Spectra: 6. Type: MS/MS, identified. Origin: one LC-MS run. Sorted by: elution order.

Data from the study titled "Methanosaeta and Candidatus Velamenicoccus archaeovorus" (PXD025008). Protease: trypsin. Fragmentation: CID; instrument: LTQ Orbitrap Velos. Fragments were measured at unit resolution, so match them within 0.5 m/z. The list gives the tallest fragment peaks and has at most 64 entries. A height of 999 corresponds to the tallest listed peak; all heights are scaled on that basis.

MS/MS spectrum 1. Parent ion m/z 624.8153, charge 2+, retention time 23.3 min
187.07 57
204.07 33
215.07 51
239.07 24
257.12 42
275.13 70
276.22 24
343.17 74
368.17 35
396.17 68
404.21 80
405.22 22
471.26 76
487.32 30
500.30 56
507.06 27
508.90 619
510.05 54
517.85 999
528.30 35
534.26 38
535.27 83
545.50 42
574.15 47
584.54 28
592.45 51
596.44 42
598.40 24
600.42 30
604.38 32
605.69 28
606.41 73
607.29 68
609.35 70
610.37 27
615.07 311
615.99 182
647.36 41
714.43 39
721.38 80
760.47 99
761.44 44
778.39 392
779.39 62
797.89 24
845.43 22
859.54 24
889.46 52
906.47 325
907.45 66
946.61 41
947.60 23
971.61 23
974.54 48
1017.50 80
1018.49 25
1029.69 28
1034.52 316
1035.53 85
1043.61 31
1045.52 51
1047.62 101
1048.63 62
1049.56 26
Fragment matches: 204.07 y2, 215.07 b2, 257.12 y3-H2O, 275.13 y3, 343.17 b3, 404.21 y4, 405.22 y4 M+1, 471.26 b4, 500.30 a5, 508.90 y10-H2O²⁺, 517.85 y10²⁺, 528.30 b5, 535.27 y5, 604.38 y6-H2O, 609.35 b6-H2O, 714.43 b7, 721.38 y7, 760.47 y8-H2O, 778.39 y8, 779.39 y8 M+1, 845.43 b8, 889.46 y9-NH3, 906.47 y9, 907.45 y9 M+1, 974.54 b9, 1017.50 y10-NH3 or a10, 1034.52 y10, 1035.53 y10 M+1, 1045.52 b10
Putative peptide: TIQQGVSMEAGK
Probability correct: 99%
Elemental formula: C51H89N15O19S
Calculated mass: 1247.6180 Da
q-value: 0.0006

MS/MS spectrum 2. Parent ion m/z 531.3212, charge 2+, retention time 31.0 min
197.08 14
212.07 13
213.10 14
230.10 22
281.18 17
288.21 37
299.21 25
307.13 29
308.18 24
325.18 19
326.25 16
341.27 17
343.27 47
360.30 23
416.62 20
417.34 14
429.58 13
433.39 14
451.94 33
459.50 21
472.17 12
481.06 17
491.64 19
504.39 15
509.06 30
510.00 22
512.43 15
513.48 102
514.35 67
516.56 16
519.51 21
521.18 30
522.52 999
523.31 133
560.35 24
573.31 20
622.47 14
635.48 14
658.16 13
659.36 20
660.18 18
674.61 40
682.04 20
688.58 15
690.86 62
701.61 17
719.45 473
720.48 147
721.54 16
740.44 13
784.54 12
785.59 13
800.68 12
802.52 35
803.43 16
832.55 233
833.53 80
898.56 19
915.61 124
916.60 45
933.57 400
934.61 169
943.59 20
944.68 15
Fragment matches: 230.10 b2, 343.27 b3, 360.30 y6²⁺, 522.52 p-H2O²⁺, 719.45 y6, 720.48 y6 M+1, 802.52 b7, 803.43 b7 M+1, 832.55 y7, 833.53 y7 M+1, 915.61 b8, 933.57 y8, 934.61 y8 M+1
Putative peptide: KTLPTFNIK
Probability correct: 99%
Elemental formula: C50H84N12O13
Calculated mass: 1060.6281 Da
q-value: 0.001

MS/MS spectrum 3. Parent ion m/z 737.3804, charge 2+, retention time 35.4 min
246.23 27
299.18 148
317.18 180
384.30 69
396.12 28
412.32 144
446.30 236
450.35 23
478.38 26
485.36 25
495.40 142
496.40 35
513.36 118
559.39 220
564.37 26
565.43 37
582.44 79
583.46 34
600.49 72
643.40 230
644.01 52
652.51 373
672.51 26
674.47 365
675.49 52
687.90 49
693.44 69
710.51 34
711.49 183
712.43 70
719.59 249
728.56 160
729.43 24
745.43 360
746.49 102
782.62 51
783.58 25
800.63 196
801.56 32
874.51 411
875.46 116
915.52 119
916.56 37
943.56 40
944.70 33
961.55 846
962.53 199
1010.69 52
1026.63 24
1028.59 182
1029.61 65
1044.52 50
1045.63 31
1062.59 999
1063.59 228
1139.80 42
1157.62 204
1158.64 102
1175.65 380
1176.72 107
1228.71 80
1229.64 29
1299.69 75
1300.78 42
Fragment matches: 246.23 y2, 299.18 b3, 317.18 y3, 384.30 a4, 412.32 b4, 446.30 y4, 485.36 a5, 495.40 b5-H2O, 513.36 b5, 559.39 y5, 582.44 b6-H2O, 600.49 b6, 643.40 y12-H2O²⁺, 652.51 y12²⁺, 674.47 y6, 675.49 y6 M+1, 687.90 y13²⁺, 711.49 b7-H2O, 728.56 p-H2O²⁺, 745.43 y7, 746.49 y7 M+1, 874.51 y8, 875.46 y8 M+1, 915.52 b9, 916.56 b9 M+1, 943.56 y9-H2O, 961.55 y9, 962.53 y9 M+1, 1010.69 b10-H2O, 1028.59 b10, 1029.61 b10 M+1, 1044.52 y10-H2O, 1062.59 y10, 1063.59 y10 M+1, 1157.62 b11, 1175.65 y11, 1176.72 y11 M+1, 1228.71 b12, 1229.64 b12 M+1, 1299.69 b13, 1300.78 b13 M+1
Putative peptide: VAQITSEADLEAAR
Probability correct: 99%
Elemental formula: C61H104N18O24
Calculated mass: 1472.7471 Da
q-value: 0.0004

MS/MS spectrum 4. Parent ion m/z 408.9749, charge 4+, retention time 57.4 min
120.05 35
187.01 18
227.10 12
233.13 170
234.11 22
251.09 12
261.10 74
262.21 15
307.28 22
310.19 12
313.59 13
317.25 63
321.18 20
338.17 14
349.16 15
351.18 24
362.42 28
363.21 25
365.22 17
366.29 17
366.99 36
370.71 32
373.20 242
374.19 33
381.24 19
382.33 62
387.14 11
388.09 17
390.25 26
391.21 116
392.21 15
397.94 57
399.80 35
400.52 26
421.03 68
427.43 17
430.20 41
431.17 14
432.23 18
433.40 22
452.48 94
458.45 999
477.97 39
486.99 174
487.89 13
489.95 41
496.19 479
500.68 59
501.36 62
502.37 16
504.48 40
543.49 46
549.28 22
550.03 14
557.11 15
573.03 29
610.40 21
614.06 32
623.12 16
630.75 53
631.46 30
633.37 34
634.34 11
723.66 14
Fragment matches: 233.13 a2, 261.10 b2, 373.20 y3, 452.48 y11-H2O³⁺, 458.45 y11³⁺, 496.19 y12³⁺ or b12³⁺, 504.48 y8²⁺, 549.28 b9²⁺, 573.03 y9²⁺, 633.37 y5, 634.34 y5 M+1
Putative peptide: FLLDHFKVPYPEK
Probability correct: 99%
Elemental formula: C81H117N17O19
Calculated mass: 1631.8712 Da
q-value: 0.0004

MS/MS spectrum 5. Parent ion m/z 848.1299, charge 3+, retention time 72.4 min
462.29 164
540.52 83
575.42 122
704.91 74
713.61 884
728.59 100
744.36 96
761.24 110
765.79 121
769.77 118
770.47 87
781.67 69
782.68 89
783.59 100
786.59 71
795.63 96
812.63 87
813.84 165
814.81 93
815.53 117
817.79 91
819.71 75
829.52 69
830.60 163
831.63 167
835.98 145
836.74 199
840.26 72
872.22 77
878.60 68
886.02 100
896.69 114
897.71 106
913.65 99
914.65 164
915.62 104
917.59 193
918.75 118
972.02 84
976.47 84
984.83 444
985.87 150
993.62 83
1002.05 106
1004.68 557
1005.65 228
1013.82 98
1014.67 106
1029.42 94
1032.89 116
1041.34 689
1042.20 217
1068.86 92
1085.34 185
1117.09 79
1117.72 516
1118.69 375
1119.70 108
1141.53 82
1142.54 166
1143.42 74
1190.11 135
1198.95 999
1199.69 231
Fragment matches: 462.29 y4, 540.52 b5, 575.42 y5, 713.61 b14²⁺, 728.59 b7, 765.79 y14²⁺, 813.84 b16²⁺, 815.53 b8, 914.65 b9, 915.62 b9 M+1, 917.59 y8, 918.75 y8 M+1, 984.83 b19²⁺, 1002.05 y19²⁺, 1004.68 y9, 1005.65 y9 M+1, 1041.34 b20²⁺, 1117.72 y10, 1118.69 y10 M+1, 1198.95 b23²⁺
Putative peptide: LNQLASTSVVQANVISDNIISDIK
Probability correct: 90%
Elemental formula: C109H188N30O39
Calculated mass: 2541.3650 Da
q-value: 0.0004

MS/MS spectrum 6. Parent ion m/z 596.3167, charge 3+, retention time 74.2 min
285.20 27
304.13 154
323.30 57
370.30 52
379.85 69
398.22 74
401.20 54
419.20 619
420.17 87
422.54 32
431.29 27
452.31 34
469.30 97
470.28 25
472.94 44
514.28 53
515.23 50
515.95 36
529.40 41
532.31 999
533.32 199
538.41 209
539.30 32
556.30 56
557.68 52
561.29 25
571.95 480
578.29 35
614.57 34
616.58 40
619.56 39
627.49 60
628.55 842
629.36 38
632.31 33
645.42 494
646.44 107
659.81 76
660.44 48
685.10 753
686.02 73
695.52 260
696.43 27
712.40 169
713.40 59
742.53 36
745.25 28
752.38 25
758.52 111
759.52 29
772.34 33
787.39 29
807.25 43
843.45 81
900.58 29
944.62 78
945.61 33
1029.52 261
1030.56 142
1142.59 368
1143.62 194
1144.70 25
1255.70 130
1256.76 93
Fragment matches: 285.20 b3, 304.13 y2, 323.30 y5²⁺, 370.30 a4, 379.85 y6²⁺, 398.22 b4, 401.20 y3-H2O, 419.20 y3, 420.17 y3 M+1, 452.31 b5-NH3, 469.30 b5, 470.28 b5 M+1, 472.94 y8²⁺, 514.28 y4-H2O, 532.31 y4, 533.32 y4 M+1, 538.41 y9²⁺ or b6-H2O, 556.30 b6, 571.95 b12²⁺, 616.58 y11²⁺, 628.55 b13²⁺, 645.42 y5, 646.44 y5 M+1, 659.81 y12²⁺, 685.10 b14²⁺, 695.52 y13²⁺, 712.40 b8, 713.40 b8 M+1, 742.53 b15²⁺, 758.52 y6, 759.52 y6 M+1, 843.45 b9, 900.58 b10, 944.62 y8, 945.61 y8 M+1, 1029.52 b11, 1030.56 b11 M+1, 1142.59 b12, 1143.62 b12 M+1, 1255.70 b13, 1256.76 b13 M+1
Putative peptide: LGNIASGVMGELLLDER
Probability correct: 99%
Elemental formula: C76H131N21O26S
Calculated mass: 1785.9295 Da
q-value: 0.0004